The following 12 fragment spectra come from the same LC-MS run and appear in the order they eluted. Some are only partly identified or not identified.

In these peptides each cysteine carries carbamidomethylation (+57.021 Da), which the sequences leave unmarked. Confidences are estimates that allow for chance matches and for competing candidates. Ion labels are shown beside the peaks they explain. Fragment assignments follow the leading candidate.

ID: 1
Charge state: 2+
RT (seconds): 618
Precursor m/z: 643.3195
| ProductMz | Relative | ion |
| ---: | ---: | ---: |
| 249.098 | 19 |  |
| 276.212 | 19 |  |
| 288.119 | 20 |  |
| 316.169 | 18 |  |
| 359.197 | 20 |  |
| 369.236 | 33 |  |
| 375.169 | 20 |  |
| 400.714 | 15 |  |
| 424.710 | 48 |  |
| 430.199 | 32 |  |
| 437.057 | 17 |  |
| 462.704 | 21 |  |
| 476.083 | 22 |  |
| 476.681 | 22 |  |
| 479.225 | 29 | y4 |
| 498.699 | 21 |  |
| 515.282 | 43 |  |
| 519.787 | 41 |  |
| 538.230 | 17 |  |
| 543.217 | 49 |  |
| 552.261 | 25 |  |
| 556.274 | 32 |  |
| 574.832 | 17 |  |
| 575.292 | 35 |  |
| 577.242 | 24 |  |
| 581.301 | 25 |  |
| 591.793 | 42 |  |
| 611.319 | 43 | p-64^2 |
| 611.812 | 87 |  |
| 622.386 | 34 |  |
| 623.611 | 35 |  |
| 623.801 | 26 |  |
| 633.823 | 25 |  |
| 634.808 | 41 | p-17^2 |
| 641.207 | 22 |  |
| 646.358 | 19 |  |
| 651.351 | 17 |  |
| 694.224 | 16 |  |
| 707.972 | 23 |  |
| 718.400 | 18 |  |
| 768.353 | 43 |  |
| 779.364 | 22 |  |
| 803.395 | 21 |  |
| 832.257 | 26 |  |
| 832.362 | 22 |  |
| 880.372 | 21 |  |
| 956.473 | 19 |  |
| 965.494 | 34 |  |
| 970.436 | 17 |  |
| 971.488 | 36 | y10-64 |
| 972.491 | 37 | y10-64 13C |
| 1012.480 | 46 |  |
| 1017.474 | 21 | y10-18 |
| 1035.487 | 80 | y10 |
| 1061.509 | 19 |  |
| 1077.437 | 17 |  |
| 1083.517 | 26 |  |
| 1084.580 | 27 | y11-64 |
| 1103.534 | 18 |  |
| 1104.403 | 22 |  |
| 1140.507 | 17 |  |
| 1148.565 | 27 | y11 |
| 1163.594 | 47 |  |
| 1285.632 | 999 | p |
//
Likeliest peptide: HIGGSNLQM(ox)GQK - 90%
Neutral mass: 1284.624 Da

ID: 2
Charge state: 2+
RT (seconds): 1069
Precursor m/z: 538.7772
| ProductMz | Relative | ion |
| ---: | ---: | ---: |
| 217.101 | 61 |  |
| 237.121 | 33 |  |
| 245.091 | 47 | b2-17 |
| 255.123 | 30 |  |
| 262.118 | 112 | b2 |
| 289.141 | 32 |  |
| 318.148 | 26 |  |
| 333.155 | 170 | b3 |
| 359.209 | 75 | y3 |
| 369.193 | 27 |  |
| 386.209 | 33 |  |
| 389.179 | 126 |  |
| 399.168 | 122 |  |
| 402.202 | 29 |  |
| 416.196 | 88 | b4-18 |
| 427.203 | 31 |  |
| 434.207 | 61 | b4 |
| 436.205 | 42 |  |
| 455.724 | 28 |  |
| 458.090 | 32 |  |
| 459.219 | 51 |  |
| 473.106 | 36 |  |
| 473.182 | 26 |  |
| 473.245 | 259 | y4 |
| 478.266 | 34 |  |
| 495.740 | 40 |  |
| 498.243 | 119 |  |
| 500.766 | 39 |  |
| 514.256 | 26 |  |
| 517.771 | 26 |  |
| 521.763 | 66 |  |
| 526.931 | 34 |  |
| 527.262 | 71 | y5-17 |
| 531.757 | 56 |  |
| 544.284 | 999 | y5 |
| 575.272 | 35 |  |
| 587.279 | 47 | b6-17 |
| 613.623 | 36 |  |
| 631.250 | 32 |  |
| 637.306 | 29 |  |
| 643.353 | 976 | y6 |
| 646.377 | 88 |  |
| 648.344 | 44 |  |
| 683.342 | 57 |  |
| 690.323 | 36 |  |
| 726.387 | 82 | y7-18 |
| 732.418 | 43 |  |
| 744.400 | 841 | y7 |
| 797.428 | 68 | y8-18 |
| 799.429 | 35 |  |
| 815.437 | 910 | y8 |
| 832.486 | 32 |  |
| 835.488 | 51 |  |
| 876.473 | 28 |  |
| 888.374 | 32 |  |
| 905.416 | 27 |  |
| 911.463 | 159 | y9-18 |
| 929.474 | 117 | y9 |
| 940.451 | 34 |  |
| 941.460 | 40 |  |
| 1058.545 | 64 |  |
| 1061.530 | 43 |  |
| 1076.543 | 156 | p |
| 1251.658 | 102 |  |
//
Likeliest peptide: FNATVANSPR - 99%
Neutral mass: 1075.540 Da

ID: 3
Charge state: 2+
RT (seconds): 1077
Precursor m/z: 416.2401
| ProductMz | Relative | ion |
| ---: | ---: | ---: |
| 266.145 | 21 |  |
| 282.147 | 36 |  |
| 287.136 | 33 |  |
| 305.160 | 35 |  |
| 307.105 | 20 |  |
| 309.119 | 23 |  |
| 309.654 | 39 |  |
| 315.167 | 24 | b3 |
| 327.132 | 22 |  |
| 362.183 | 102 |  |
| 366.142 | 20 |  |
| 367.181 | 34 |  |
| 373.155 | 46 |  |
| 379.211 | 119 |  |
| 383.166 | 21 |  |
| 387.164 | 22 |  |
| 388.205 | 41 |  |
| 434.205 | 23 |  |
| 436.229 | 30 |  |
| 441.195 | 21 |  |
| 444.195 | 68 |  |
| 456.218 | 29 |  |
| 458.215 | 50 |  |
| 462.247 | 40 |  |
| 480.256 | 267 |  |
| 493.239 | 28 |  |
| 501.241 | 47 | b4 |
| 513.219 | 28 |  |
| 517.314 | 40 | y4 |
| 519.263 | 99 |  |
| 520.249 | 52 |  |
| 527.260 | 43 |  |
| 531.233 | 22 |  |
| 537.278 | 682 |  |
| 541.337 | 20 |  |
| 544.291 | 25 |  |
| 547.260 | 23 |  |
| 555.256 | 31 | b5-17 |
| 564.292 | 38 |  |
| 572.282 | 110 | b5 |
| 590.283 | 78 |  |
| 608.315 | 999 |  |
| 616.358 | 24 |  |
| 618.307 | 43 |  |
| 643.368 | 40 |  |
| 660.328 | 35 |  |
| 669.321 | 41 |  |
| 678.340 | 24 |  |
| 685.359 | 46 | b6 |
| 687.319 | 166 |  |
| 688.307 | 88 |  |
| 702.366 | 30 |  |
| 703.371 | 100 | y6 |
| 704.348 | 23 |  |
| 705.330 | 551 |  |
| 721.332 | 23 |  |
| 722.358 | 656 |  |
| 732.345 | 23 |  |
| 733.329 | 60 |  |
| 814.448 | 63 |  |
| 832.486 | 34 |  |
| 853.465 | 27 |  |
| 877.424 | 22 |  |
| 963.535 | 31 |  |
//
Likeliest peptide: KGEWALK - 90%
Neutral mass: 830.466 Da

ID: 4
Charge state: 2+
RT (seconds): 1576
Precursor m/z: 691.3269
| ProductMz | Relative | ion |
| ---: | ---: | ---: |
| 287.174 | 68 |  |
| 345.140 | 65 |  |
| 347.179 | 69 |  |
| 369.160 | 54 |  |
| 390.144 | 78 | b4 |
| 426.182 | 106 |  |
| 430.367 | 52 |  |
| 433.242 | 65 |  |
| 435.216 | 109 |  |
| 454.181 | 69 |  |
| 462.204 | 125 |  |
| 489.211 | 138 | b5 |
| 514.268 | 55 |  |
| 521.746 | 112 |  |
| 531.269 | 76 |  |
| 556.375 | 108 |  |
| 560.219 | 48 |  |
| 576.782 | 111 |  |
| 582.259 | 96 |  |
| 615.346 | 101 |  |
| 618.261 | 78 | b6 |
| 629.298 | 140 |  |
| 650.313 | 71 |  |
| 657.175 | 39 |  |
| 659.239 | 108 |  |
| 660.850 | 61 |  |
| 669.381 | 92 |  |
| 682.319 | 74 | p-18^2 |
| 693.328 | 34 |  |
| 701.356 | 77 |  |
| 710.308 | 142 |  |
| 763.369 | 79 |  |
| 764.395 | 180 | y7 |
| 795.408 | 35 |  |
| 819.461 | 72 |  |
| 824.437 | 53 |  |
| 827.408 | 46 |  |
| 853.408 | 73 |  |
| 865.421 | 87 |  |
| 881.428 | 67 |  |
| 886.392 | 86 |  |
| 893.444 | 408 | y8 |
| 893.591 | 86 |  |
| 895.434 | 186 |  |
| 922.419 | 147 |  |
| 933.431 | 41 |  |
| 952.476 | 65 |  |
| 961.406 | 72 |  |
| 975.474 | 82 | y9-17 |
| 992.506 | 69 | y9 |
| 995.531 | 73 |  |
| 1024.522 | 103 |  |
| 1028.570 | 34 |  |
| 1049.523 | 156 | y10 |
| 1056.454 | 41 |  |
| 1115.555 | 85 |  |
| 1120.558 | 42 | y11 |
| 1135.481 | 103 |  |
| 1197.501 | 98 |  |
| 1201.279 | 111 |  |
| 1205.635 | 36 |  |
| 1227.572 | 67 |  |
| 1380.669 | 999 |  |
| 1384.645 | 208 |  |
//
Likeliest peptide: CTAGVEGSIM(ox)NVK - 90%
Neutral mass: 1380.639 Da

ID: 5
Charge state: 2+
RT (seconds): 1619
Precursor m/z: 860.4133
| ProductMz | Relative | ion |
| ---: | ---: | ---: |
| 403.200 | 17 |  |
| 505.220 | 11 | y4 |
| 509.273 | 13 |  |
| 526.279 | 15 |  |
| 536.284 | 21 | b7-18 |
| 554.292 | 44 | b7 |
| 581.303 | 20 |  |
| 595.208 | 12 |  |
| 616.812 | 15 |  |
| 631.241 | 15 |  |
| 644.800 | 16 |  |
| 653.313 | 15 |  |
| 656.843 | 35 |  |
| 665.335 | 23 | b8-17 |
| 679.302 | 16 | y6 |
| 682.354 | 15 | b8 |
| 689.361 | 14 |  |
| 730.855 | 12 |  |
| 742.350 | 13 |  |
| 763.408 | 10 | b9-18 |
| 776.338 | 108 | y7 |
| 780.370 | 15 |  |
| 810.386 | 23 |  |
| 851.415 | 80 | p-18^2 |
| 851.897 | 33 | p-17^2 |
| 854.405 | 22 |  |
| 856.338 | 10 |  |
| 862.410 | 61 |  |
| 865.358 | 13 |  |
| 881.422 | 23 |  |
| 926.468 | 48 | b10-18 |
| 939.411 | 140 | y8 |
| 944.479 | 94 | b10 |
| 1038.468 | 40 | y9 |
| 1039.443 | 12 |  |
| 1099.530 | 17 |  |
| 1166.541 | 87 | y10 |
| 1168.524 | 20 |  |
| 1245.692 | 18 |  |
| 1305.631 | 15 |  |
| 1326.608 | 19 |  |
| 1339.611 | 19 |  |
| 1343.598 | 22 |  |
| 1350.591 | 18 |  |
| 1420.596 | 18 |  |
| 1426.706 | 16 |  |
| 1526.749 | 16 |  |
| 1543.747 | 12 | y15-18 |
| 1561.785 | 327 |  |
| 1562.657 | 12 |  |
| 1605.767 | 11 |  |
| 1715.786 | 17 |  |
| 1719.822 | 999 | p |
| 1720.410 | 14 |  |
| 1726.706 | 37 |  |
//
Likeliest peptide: TGPGGALQVYPSSDNEK - 90%
Neutral mass: 1718.812 Da

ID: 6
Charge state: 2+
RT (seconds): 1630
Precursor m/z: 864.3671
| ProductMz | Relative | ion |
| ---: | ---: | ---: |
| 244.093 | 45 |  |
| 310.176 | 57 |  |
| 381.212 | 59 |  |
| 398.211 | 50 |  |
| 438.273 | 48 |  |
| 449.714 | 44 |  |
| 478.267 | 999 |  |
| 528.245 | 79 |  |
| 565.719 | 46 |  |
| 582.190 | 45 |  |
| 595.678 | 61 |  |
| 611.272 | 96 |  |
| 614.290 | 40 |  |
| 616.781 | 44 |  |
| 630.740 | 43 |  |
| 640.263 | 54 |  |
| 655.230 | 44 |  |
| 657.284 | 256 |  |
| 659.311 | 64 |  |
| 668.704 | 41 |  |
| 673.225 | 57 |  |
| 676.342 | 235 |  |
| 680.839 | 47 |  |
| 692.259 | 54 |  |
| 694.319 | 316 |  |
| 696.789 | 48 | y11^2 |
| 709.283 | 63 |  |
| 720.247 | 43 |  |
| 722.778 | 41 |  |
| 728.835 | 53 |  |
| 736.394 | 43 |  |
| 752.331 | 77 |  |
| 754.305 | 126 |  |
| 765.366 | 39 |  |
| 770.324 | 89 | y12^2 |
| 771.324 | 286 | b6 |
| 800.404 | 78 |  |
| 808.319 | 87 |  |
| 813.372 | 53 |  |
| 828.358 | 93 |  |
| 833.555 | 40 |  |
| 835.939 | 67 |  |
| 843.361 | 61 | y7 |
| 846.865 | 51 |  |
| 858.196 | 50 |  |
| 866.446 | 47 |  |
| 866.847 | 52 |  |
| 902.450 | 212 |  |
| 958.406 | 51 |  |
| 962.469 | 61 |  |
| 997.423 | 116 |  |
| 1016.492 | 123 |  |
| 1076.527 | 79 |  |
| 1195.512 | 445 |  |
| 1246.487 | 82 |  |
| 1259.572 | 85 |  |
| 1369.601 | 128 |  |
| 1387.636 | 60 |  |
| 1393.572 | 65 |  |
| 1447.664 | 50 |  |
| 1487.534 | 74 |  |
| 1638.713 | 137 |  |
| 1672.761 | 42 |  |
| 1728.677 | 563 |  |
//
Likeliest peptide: TSFFCQNCGTQYSK - 90%
Neutral mass: 1726.720 Da

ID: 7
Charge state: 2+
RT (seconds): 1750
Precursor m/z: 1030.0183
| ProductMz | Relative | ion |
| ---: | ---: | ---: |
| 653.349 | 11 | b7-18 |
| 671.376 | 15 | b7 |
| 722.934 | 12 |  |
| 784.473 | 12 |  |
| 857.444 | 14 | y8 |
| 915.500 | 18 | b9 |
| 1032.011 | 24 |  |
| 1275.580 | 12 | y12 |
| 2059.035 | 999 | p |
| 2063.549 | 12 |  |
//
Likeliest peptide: AKAETGLLMGTEVATAAHCK - 60%
Neutral mass: 2058.022 Da

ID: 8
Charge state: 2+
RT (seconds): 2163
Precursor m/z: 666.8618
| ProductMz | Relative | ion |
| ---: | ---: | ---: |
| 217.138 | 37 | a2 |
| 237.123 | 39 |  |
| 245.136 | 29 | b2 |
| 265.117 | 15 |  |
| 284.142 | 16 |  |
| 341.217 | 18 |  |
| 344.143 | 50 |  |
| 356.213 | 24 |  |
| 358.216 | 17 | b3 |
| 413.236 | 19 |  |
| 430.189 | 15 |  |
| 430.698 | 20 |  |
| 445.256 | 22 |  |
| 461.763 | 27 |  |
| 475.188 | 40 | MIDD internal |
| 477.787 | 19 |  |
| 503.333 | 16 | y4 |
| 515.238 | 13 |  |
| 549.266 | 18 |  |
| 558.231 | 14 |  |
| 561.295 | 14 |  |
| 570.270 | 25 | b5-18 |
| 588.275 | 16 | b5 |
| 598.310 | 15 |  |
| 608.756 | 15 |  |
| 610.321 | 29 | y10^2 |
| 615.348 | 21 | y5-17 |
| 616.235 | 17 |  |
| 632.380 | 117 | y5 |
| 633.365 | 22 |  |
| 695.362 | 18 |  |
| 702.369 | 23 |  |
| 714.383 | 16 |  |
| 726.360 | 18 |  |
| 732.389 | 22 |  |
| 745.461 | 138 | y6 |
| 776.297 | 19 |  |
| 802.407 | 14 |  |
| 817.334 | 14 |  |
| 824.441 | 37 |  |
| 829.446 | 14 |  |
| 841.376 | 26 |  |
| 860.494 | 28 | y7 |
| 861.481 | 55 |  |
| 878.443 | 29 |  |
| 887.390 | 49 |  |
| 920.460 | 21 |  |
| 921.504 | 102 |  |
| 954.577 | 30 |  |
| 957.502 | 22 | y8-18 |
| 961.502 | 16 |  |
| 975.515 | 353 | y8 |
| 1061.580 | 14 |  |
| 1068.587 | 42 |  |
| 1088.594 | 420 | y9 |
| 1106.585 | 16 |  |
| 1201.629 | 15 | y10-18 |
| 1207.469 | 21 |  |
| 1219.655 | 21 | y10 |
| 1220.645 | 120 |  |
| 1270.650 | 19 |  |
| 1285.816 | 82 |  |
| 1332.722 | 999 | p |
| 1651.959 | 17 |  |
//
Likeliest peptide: LMIDDIESLRK - 99%
Neutral mass: 1331.709 Da

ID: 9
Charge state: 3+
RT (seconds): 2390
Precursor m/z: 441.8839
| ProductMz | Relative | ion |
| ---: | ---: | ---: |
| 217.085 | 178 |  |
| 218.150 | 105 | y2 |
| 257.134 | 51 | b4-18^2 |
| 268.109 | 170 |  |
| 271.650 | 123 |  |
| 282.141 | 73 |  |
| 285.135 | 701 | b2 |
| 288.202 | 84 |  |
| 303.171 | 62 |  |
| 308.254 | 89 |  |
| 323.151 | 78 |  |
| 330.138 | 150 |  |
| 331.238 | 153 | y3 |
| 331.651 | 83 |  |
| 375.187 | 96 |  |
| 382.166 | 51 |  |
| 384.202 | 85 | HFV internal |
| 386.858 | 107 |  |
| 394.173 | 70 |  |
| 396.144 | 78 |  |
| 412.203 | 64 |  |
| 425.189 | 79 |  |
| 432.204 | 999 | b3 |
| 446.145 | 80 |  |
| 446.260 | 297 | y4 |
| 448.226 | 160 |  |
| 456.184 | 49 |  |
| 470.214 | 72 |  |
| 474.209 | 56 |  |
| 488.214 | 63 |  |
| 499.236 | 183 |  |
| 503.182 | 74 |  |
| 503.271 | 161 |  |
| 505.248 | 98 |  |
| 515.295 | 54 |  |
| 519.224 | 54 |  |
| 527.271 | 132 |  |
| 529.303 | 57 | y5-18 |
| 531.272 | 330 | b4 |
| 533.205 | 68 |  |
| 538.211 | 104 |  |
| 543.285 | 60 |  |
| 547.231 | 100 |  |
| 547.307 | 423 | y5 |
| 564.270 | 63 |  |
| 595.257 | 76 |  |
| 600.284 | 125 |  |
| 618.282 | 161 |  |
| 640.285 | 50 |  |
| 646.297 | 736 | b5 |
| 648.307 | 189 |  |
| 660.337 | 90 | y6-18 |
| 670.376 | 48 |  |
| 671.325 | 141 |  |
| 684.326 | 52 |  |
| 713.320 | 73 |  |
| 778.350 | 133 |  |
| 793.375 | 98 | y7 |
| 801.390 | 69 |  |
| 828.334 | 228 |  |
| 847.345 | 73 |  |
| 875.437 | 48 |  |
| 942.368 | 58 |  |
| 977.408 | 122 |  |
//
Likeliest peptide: FHFVDMTDLAK - 70%; else FHFVDMTDIAK - 30%
Mass alone cannot separate the I and L versions.
Neutral mass: 1322.630 Da

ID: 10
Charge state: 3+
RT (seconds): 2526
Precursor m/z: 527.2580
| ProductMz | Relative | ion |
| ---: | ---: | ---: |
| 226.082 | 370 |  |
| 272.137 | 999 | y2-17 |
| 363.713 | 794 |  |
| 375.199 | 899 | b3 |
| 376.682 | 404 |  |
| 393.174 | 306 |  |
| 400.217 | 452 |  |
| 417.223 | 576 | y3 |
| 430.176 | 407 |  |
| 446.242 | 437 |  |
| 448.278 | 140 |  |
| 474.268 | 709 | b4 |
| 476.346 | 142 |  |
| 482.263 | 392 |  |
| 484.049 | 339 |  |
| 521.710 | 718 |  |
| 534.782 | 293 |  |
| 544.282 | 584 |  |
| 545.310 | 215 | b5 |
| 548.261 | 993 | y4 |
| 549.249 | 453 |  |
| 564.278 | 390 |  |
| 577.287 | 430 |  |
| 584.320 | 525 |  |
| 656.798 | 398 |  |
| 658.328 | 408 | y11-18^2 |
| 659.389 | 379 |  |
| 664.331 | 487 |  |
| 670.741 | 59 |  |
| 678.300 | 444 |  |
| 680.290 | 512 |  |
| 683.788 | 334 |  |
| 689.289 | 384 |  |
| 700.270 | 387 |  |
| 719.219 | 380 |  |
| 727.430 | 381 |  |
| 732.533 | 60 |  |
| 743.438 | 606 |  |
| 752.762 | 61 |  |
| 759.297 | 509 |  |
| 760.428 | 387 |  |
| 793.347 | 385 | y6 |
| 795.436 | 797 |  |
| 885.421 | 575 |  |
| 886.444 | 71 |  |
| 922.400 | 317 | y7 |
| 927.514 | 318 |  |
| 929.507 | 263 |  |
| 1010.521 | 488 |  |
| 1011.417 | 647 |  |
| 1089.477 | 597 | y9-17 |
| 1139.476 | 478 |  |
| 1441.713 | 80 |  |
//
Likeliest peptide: FVQVALENMMQNR - 90%
Neutral mass: 1578.752 Da

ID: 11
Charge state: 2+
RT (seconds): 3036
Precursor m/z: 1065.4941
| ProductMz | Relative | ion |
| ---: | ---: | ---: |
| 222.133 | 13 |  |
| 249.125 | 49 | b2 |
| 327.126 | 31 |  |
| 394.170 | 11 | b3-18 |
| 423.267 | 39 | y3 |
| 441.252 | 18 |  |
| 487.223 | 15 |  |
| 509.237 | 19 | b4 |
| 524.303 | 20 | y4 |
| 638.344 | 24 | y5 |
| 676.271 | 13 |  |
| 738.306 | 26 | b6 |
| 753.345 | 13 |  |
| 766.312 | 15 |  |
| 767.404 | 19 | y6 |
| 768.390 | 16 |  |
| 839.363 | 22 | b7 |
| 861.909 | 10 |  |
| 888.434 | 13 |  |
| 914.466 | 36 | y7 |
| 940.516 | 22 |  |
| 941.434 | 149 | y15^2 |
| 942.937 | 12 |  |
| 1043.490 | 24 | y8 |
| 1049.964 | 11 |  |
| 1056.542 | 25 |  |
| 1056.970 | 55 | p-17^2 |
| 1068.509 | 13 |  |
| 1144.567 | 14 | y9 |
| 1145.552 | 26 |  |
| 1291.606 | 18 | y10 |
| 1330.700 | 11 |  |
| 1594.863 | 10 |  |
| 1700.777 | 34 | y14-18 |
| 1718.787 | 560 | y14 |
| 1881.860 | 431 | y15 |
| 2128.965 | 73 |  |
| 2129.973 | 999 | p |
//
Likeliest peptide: TFYPNDTFTEFENTYLK - 99%
Neutral mass: 2128.974 Da

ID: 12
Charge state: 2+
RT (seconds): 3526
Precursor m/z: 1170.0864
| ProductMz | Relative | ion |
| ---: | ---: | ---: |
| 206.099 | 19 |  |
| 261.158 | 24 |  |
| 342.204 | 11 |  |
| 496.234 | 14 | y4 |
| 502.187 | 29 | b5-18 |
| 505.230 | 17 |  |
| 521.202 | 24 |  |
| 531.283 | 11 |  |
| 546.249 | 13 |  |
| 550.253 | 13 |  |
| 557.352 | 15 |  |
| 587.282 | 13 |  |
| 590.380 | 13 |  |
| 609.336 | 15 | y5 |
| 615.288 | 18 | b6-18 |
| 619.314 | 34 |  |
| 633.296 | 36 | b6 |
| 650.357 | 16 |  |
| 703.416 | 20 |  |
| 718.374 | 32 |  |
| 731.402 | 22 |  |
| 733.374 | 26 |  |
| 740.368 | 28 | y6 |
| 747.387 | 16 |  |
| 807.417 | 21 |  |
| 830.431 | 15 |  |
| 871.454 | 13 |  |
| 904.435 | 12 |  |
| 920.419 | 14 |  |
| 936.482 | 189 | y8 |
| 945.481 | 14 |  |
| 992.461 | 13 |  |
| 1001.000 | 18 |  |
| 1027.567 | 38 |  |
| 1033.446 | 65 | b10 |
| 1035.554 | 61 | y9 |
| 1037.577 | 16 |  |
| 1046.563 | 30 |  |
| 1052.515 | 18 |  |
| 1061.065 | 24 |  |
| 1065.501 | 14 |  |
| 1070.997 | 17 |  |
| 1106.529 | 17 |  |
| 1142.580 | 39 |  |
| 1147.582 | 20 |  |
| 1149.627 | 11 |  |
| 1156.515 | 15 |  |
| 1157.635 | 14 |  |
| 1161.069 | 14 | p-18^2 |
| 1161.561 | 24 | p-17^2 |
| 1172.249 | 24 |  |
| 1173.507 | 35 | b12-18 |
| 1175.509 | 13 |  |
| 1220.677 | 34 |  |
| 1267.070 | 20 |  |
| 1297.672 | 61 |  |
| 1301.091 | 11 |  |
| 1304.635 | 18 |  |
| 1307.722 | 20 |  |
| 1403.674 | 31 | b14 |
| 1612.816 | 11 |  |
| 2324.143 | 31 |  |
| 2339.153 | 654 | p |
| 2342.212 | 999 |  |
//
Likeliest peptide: EAGFDIIDGDSAIVPVMLYDAK - 90%
Neutral mass: 2338.158 Da

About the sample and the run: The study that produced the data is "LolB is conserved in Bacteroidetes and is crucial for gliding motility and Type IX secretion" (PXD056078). Sample source (organism): Flavobacterium johnsoniae. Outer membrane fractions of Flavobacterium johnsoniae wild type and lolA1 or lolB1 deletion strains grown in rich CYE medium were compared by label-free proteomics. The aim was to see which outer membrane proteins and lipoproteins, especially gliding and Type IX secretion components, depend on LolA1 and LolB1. Protein cleavage by trypsin. Instrument: timsTOF Pro.